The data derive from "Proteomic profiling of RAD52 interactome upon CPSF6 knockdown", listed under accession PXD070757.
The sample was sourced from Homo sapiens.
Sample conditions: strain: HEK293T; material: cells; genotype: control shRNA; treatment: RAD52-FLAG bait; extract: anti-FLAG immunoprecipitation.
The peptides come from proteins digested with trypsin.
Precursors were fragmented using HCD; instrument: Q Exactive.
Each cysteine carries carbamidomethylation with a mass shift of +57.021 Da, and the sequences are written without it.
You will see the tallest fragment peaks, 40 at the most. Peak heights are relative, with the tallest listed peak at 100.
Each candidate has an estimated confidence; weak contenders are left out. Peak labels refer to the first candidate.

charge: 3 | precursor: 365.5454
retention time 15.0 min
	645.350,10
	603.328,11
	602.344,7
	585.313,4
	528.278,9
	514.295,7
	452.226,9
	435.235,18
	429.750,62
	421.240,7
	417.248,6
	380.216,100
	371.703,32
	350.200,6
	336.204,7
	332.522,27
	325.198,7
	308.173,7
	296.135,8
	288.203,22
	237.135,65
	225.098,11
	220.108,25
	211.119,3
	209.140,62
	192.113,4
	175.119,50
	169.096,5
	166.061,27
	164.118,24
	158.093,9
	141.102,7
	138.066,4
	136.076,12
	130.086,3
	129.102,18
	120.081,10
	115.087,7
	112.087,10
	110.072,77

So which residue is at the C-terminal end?
The residue is arginine (R).

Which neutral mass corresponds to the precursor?
1093.614 Da, which is the difference m/z − 1.00728 multiplied by 3.

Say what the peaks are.
175.119 y1 +R; 435.235 y3 +PY; 380.216 y6(2+) +PAR; 429.750 y7(2+) +V; 332.522 y8(3+) +H; 237.135 b2 +VH; 336.204 b3 +V; 158.093 y1-NH3; 645.350 y5-NH3; 371.703 y6-NH3(2+); 421.240 y7-NH3(2+); 209.140 a2; 141.102 int PA-CO; 169.096 int PA; 325.198 int PAR; 585.313 int PARPY; 110.072 H immonium; 112.087 R-NH3 immonium; 136.076 Y immonium

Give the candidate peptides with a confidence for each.
VHVPARPYR (prob. 99%)